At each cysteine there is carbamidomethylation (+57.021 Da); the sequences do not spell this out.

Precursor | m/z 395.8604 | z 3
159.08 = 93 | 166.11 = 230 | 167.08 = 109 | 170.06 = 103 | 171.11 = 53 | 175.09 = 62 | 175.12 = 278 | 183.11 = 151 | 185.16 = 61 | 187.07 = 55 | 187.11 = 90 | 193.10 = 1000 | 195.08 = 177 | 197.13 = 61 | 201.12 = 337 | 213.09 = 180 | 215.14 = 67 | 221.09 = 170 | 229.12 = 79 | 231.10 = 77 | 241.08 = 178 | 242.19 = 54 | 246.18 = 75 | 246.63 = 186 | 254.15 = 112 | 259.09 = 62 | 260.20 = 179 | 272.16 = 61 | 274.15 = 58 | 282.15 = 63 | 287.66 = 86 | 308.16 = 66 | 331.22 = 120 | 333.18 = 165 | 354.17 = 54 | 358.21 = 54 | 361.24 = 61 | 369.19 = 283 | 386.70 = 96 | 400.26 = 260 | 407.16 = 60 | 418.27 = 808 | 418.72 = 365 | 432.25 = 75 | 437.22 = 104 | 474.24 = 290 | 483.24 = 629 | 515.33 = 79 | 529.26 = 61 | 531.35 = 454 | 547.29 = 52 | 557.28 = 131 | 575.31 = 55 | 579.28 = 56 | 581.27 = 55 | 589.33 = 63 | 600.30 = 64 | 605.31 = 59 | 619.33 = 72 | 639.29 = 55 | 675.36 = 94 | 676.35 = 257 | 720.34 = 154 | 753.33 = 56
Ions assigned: {"y1 +R": 175.12, "y2 +R": 331.22, "y2++": 166.11, "y5++ +GAD": 287.66, "y6++ +Y": 369.19, "y7++ +V": 418.72, "y8++ +E": 483.24, "b2 +GY": 221.09, "y5-NH3": 557.28, "y6-NH3": 720.34, "y8-H2O++": 474.24, "a2": 193.10, "int. YGAD": 407.16}
Top candidate: GYEVYGADRR [0.99]
Modified residues: none; Chemical formula: C51H76N16O17; Calculated monoisotopic mass: 1184.5574 Da; Precursor mass error: +1.6 ppm; Bonds covered: 6 of 9; Neutral mass: 1184.559 Da

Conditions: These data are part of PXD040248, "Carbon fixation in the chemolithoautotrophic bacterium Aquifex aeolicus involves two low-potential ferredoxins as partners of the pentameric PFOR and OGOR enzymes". Derived from Aquifex aeolicus. Sample conditions: strain: VF5; material: cells; medium: SME mineral medium with thiosulfate under H2/CO2; time: late exponential phase; extract: total protein extract (5% SDS), S-Trap digestion. The peptides result from digestion with trypsin. Instrument: Q Exactive, HCD.